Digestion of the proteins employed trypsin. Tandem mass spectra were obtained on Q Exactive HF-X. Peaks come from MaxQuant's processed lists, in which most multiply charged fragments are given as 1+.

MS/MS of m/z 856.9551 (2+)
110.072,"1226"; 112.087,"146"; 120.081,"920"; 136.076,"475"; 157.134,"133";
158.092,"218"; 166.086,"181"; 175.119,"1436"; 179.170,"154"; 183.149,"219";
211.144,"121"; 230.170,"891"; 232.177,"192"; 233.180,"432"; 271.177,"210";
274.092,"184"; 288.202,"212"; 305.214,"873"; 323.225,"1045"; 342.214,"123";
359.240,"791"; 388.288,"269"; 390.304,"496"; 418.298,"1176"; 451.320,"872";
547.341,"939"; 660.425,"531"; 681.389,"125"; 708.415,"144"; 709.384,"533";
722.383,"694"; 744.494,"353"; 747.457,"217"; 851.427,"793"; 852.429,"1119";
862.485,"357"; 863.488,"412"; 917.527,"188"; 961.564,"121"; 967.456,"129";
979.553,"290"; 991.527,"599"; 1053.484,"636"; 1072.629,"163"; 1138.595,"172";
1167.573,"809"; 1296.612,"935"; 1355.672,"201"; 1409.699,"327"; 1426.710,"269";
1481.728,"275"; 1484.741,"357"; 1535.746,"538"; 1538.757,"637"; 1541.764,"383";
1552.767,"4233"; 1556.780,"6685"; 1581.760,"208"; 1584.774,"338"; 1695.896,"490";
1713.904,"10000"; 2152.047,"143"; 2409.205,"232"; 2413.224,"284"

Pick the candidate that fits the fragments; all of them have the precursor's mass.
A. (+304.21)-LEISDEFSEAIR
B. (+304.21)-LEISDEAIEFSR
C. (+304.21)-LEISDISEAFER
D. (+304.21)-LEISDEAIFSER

Candidate A. Matching b and y ions: 13 for A, 10 for B, 8 for C and 10 for D.

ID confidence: 99%
Fragment assignments: 175.119 y1+ +R, 288.202 y2+ +I, 359.240 y3+ +A, 722.383 y6+ +FSE, 851.427 y7+ +E, 1053.484 y9+ +SD, 418.298 b1+ +(+304.21)-L, 547.341 b2+ +E, 660.425 b3+ +I, 747.457 b4+ +S, 862.485 b5+ +D, 991.527 b6+ +E, 1138.595 b7+ +F, 158.092 y1-NH3+, 271.177 y2-NH3+, 342.214 y3-NH3+, 390.304 a1+, 112.087 R-NH3 immonium, 120.081 F immonium, 305.214 cleaved tag